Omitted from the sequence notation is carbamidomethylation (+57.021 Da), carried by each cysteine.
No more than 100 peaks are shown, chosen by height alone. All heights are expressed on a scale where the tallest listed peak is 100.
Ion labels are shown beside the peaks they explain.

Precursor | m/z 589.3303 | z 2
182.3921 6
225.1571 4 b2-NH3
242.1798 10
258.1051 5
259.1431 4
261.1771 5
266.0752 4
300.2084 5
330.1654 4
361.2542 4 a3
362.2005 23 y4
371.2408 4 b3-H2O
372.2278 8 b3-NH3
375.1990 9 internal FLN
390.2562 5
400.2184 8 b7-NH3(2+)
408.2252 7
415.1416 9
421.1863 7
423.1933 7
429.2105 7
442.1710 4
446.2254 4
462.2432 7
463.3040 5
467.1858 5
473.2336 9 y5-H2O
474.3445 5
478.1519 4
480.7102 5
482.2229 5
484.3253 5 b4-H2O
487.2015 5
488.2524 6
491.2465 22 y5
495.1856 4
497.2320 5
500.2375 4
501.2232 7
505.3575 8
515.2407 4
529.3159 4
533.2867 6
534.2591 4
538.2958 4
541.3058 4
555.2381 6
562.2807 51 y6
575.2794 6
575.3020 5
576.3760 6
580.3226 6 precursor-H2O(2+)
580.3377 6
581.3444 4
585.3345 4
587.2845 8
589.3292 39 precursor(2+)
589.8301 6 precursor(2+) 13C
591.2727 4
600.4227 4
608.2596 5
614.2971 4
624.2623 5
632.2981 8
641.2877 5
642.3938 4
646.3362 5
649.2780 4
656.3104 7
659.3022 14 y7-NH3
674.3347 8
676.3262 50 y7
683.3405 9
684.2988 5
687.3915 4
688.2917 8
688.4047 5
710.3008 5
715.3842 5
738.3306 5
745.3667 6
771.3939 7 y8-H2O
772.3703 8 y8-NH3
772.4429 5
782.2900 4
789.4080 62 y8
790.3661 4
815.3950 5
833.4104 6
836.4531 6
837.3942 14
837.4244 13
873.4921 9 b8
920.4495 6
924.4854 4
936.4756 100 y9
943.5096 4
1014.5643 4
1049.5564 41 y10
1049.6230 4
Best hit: KLFLNAEGSAK, 99%
Modifications: none
Chemical formula: C53H88N14O16
Theoretical neutral mass: 1176.6503 Da
Mass error: -3.6 ppm
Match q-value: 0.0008
Residues whose order the peaks leave open: S9-K11

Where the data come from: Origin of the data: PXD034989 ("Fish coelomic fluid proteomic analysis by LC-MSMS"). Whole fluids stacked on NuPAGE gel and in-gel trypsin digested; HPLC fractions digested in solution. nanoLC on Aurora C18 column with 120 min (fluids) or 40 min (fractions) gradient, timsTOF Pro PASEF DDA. The protease used was trypsin. Instrument of acquisition: timsTOF Pro.